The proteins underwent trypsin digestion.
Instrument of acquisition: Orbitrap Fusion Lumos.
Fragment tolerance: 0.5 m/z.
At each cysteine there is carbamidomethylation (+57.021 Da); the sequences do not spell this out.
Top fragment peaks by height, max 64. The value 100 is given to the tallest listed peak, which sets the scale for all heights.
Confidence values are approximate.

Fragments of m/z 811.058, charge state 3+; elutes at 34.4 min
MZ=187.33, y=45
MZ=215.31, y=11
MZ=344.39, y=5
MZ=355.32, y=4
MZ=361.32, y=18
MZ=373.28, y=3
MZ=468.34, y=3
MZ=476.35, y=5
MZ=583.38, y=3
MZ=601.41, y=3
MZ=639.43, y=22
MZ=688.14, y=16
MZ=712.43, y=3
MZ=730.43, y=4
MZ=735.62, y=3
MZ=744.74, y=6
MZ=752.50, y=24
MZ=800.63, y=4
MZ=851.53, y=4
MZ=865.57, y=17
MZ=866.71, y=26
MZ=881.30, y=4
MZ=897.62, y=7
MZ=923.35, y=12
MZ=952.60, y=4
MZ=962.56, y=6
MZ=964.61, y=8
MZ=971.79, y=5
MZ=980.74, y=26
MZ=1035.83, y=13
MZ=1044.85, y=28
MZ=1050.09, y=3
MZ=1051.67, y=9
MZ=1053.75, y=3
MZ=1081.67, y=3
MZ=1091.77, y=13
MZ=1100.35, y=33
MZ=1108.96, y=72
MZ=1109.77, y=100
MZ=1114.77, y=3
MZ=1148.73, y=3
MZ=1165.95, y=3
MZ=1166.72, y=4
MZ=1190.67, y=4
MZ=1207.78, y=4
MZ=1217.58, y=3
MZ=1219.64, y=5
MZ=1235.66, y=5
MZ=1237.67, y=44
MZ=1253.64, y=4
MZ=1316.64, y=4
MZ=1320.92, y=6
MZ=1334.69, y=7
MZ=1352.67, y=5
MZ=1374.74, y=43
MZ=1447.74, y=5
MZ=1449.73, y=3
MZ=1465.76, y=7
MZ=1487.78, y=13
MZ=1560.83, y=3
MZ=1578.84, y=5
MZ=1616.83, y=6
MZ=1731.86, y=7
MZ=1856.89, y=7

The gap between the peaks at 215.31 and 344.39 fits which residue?
Here the gap is 129.08, a match for glutamate (E) with its residue mass of 129.04.

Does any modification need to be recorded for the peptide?
No, nothing to report.

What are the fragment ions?
361.32  y3 +GER
476.35  y4 +D
639.43  y5 +Y
752.50  y6 +I
865.57  y7 +I
964.61  y8 +V
1051.67  y9 +S
1237.67  y11 +EG
1374.74  y12 +H
688.14  y12(2+)
1487.78  y13 +L
744.74  y13(2+)
1616.83  y14 +E
1731.86  y15 +D
866.71  y15(2+)
923.35  y16(2+) +L
1044.85  y18(2+) +EN
1108.96  y19(2+) +E
1165.95  y20(2+) +I
215.31  b2 +TI
344.39  b3 +E
1100.35  y19-H2O(2+)
1449.73  b13-H2O
187.33  a2
1035.83  y18-H2O(2+) or b18(2+)

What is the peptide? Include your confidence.
- TIEENLDELHEGSVIIYDGER - confident, 99%

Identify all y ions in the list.
y3, y4, y5, y6, y7, y8, y9, y11, y12, y13, y14, y15, y16, y18, y19 and y20.